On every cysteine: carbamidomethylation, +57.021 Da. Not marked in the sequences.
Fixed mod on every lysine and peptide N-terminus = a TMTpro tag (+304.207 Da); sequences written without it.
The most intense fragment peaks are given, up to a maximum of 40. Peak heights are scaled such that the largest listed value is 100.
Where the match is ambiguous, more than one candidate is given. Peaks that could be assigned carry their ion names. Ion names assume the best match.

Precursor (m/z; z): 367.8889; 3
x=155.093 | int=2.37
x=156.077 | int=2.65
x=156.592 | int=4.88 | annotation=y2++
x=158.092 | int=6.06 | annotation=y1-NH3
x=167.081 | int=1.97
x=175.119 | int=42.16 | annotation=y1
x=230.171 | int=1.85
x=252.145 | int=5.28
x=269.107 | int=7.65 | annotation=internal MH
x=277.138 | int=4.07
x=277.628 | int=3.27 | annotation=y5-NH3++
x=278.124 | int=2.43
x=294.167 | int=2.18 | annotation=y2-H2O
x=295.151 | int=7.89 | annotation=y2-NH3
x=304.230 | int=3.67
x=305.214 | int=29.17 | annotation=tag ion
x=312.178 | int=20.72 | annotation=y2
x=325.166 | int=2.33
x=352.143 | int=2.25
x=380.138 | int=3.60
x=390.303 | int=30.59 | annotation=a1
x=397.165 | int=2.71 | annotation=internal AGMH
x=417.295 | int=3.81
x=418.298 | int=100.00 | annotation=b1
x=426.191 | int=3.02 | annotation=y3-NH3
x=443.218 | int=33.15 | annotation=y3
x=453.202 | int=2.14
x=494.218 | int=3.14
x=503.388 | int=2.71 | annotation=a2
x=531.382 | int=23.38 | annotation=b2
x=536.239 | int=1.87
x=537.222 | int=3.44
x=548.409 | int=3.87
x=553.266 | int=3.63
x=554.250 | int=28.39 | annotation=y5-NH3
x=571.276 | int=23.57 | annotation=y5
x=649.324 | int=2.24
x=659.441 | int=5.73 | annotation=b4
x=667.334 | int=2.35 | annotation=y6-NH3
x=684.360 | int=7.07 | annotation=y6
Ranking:
- LLAGMHR - 98%
Matched intensity: 87% | Cleavages seen: 5 of 6 | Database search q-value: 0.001 | Protein: GATOR2 complex protein MIOS (Mios, Q8VE19) | Position in protein: 200-206 | Protein's organism: Mus musculus | Specificity: one end was not made by the enzyme | Order taken from the database: A3-G4

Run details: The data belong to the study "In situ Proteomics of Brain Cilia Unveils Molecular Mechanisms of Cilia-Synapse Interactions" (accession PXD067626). Sampled organism(s): Mus musculus. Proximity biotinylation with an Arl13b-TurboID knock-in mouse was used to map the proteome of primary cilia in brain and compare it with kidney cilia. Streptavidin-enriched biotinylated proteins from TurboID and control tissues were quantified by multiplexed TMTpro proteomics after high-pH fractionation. Digestion enzyme: trypsin. These are HCD spectra.